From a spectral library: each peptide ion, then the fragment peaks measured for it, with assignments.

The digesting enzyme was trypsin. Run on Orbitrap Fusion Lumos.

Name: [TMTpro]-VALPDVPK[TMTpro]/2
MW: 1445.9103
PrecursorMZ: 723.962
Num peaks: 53
213.087 3 int PD
226.811 1
226.826 5
230.170 7
233.179 3
305.214 11 cleaved tag
312.154 3 int PDV
319.209 1
376.287 15 a1
387.236 3
388.234 3
388.287 3
391.243 3
393.254 3
394.253 2
403.281 1
404.283 43 b1
447.326 3 a2
451.320 10 y1
474.317 2
475.320 65 b2
486.304 1
547.370 3
548.372 100 y2
555.308 1
560.408 10 a3
587.401 1
588.404 71 b3
629.432 2 y3-H2O
647.441 33 y3
698.385 3
702.391 2
704.401 3
714.956 1 parent-H2O++
718.458 3
762.466 4 y4
800.483 38 b5
831.545 1
832.545 2
841.508 2 y5-H2O
858.516 1
859.520 66 y5
871.556 5 a6
899.551 22 b6
972.604 8 y6
1043.642 10 y7
1053.608 1
1142.710 2
1217.750 3
1268.754 1
1285.782 16
1289.789 9
1291.796 12
Match confidence: 99%

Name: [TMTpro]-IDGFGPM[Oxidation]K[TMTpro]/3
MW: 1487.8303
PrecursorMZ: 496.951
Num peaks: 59
110.071 18
120.080 34 F immonium
226.814 26
226.830 22
230.170 7
243.161 12
245.095 5
257.159 38
267.682 7 y2-CH4SO++
274.689 13
299.681 5 y2++
299.702 5
305.214 23 cleaved tag
313.701 11
316.208 19 y3-CH4SO++
348.207 47 y3++
364.253 6
376.251 29
376.718 6 y4++
388.288 15
390.303 9 a1
418.296 16 b1
419.257 5
451.319 100 y1
461.304 4
469.613 5
485.315 13
490.294 14
491.287 5
513.310 85
533.325 20 b2
533.829 26
534.358 33 y2-CH4SO
548.372 27
564.405 12
576.368 11
590.346 63 b3
598.352 24 y2
617.893 4
621.424 23
626.392 5
631.407 12 y3-CH4SO
631.890 4
635.444 5
637.363 4
647.403 19
709.420 27 a4
732.452 4
737.414 18 b4
745.369 5
750.466 16
776.438 3
794.437 32 b5
810.469 6
831.501 4
838.529 4
863.548 10
975.635 3
1155.858 4
Match confidence: 99%

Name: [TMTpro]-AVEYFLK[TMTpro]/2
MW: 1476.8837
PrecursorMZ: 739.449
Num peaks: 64
226.822 100
230.170 17
233.180 10
260.369 5
283.741 5
300.047 5
305.213 24 cleaved tag
306.800 5
346.478 5
354.185 4
371.223 5
376.252 47 b1
388.289 15
402.724 22
404.286 5
411.730 13
447.325 7 a2
451.320 76 y1
468.271 16
475.320 30 b2
509.790 20
510.856 20
518.796 26
525.636 31
525.973 18
526.306 29
540.848 9
564.402 45 y2
588.403 7
604.363 49 b3
609.877 8
688.425 15
691.358 9
707.440 8
709.367 40
711.477 37 y3
744.969 19
758.450 6
767.422 41 b4
788.457 20
819.400 22
822.451 48
836.020 9
853.984 8
874.534 12 y4
886.500 12 a5
902.435 12
910.484 6
914.493 39 b5
935.536 23
1003.579 14 y5
1018.575 21
1027.581 21 b6
1028.564 8
1036.580 7
1065.495 12
1102.653 12 y6
1173.688 6
1245.721 8
1316.756 61
1320.756 23
1322.772 31
1323.771 41
1511.776 6
Match confidence: 99%

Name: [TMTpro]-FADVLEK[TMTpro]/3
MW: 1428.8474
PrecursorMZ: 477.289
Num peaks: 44
149.044 3
167.055 6
221.084 4
225.042 12
226.041 7
226.818 17
239.094 12
281.679 4 y2-H2O++
295.102 5
296.103 6
299.061 10
300.061 12
305.214 6 cleaved tag
313.113 2
314.115 3
347.965 1
355.070 2
356.069 2
369.122 4
370.122 11
388.289 3
420.242 2
424.287 2 a1
434.256 4
451.319 38 y1
451.358 3
452.282 12 b1
523.318 8 b2
538.400 1
562.350 9 y2-H2O
579.358 2
580.361 41 y2
629.669 1
637.343 2
638.345 100 b3
682.206 1
693.444 8 y3
709.420 6 a4
737.413 33 b4
737.492 2
740.545 1
745.340 2
813.166 1
850.494 2 b5
Match confidence: 99%